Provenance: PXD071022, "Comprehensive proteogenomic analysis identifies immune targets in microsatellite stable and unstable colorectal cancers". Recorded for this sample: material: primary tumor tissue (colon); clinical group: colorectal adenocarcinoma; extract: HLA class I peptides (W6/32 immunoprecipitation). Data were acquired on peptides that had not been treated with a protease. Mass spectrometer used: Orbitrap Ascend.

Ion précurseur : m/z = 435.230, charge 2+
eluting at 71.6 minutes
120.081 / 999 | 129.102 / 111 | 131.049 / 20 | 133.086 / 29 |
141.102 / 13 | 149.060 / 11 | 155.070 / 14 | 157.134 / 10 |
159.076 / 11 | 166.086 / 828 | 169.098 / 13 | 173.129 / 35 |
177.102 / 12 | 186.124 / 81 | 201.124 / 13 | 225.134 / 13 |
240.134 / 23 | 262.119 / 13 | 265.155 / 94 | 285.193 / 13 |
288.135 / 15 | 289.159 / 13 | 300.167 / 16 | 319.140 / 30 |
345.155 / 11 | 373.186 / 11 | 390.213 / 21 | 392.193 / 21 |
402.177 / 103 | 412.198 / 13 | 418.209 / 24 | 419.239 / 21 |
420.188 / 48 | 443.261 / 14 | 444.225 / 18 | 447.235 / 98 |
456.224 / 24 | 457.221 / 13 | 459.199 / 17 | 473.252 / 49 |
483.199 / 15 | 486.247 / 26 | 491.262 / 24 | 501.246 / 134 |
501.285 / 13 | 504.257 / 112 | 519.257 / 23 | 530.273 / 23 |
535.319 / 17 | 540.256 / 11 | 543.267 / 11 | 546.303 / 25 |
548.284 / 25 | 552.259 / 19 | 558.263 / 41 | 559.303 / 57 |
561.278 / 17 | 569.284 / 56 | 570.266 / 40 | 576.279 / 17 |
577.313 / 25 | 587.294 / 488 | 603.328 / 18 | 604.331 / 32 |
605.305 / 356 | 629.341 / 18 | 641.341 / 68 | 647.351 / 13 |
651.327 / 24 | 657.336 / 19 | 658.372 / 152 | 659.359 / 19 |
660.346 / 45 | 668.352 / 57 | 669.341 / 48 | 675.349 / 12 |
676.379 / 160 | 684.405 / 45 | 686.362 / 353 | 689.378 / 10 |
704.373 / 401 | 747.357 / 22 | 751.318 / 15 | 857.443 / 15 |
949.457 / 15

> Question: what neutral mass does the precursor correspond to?
A neutral mass of 868.445 Da follows from (m/z − 1.00728) × 2.

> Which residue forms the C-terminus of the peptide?
Phenylalanine, symbol F.

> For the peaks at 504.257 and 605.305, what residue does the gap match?
The difference is 101.048, which corresponds to threonine (T), residue mass 101.048.

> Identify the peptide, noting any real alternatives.
GKGGFGTVF
Reliability: 99%

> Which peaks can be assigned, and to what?
y1 166.09 | y2 265.16 | b2 186.12 | b4 300.17 | b5 447.24 | b6 504.26 | b7 605.31 | b8 704.37 | b2-NH3 169.10 | b3-H2O 225.13 | b6-H2O 486.25 | b7-H2O 587.29 | b8-H2O 686.36 | a5 419.24 | a7 577.31 | a8 676.38 | int(GT) 159.08 | int(TV-CO) 173.13 | int(TV) 201.12 | int(GGF) 262.12 | int(GGFG) 319.14 | int(KGGF) 390.21 | imm(F) 120.08

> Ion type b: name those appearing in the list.
b2, b4, b5, b6, b7 and b8.

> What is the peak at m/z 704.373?
Peak at m/z 704.373, assigned b8: the first 8 residues (GKGGFGTV), charge 1+.

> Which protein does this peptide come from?
Serine/threonine-protein kinase pim-2 (PIM2, Q9P1W9), residues 39 to 47; it is shared, with other genes numbering 1.

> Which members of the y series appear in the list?
y1 and y2.